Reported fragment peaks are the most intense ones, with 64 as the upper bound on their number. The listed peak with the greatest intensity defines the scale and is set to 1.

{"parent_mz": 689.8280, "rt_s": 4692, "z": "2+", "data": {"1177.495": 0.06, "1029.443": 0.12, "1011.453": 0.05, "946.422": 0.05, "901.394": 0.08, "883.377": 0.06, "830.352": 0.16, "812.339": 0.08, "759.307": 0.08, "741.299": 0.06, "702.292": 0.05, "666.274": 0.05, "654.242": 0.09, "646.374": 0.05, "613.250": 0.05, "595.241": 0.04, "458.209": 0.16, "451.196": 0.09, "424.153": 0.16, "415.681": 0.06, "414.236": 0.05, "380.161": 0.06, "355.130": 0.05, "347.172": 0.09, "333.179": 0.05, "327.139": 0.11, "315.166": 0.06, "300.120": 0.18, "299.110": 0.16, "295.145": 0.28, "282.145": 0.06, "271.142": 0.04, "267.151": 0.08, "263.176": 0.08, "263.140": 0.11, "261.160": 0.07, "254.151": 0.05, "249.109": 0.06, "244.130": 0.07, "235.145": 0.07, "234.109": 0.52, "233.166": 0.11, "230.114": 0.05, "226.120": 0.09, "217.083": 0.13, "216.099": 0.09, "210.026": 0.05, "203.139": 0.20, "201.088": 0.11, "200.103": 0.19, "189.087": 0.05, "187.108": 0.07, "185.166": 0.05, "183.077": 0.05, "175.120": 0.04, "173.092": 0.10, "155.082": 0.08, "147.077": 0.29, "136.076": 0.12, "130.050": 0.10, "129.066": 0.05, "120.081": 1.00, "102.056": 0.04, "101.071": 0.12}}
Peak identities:
y2 +IA 203.139
b2 +EA 201.088
b7 702.292
b8 +G 759.307
b9 +A 830.352
b10 +A 901.394
b11 +Q 1029.443
b2-H2O 183.077
b3-H2O 282.145
b6-H2O 613.250
b8-H2O 741.299
b9-H2O 812.339
b10-H2O 883.377
b11-H2O 1011.453
a1 102.056
a2 173.092
internal-AGA 200.103
internal-TAG 230.114
internal-AAQ 271.142
internal-AQF 347.172
Q immonium 101.071
F immonium 120.081
Proposed sequence: EAVDDTAGAAQFIA (99%)
Monoisotopic mass: 1377.6412 Da; Bonds covered: 7 of 13; Precursor neutral mass: 1377.641 Da; Order not shown by the fragments: E1-A2, V3-A7, I13-A14

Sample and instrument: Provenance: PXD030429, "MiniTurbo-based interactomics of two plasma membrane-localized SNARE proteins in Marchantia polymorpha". The sample comes from Marchantia polymorpha. The proteins were cleaved with trypsin. Spectra from Q Exactive, fragmentation method HCD.